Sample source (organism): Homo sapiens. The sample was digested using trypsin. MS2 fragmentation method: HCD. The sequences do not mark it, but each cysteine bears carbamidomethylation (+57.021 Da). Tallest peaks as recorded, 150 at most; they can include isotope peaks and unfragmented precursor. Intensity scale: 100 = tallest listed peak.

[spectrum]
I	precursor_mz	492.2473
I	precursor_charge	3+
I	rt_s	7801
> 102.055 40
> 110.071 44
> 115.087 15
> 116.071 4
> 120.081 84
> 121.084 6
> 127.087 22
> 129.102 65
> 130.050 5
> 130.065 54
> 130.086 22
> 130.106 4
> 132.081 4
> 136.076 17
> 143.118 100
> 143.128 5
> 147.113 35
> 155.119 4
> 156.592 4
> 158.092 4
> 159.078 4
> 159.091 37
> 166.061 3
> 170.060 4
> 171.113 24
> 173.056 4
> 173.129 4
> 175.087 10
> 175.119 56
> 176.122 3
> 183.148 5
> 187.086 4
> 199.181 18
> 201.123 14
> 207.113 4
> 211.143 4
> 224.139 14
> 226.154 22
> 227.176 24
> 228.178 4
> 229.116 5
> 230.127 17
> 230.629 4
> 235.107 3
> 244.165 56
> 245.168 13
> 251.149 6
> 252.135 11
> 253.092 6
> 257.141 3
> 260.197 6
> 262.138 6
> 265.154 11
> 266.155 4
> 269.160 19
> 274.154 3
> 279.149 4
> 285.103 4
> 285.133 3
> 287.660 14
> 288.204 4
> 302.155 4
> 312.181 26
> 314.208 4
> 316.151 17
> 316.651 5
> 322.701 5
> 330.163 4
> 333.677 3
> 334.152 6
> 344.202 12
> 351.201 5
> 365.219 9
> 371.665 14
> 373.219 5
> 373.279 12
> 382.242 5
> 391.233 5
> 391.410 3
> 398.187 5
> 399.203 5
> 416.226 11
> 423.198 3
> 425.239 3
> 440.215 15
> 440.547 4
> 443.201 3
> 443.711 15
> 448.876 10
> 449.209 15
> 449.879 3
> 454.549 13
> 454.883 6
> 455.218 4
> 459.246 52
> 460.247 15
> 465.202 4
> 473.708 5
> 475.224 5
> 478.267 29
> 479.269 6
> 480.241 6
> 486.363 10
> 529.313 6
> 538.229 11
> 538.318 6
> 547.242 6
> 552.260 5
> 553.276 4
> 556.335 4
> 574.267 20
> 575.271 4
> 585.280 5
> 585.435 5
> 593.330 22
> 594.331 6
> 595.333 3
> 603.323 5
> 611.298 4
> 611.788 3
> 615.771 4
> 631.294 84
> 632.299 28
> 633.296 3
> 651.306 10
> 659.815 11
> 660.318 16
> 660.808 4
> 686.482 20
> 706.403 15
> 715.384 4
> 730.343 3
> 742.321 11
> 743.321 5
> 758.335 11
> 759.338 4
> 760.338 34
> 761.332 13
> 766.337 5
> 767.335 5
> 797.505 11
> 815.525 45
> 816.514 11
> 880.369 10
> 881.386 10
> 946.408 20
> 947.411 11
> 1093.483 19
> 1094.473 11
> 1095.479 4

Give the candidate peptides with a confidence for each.
[Carbamyl]-LPKFWEGDFHR [99%]

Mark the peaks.
y1 (175.119), y2 (312.181), y2^2 (156.592), y3 (459.246), y3^2 (230.127), y4 (574.267), y5 (631.294), y5^2 (316.151), y6 (760.338), y7 (946.408), y7^2 (473.708), y8 (1093.483), y8^2 (547.242), y9^2 (611.298), y10^2 (659.815), y10^3 (440.215), b3 (382.242), b4 (529.313), b5 (715.384), y1-17 (158.092), y6-18 (742.321), y6-18^2 (371.665), y7-17^2 (465.202), y10-17^2 (651.306), b3-17 (365.219), a1 (129.102), a2 (226.154), internal-GD (173.056), internal-FH-28 (257.141), internal-FH (285.133), internal-FW (334.152), imm E (102.055), imm H (110.071), imm F (120.081), imm W (159.091), imm F iso1 (121.084), y1 iso1 (176.122), y3^2 iso1 (230.629), y5^2 iso1 (316.651), y10^3 iso1 (440.547), y3 iso1 (460.247), y4 iso1 (575.271), y5 iso1 (632.299), y5 iso2 (633.296), y10^2 iso1 (660.318), y6-18 iso1 (743.321), y7 iso1 (947.411)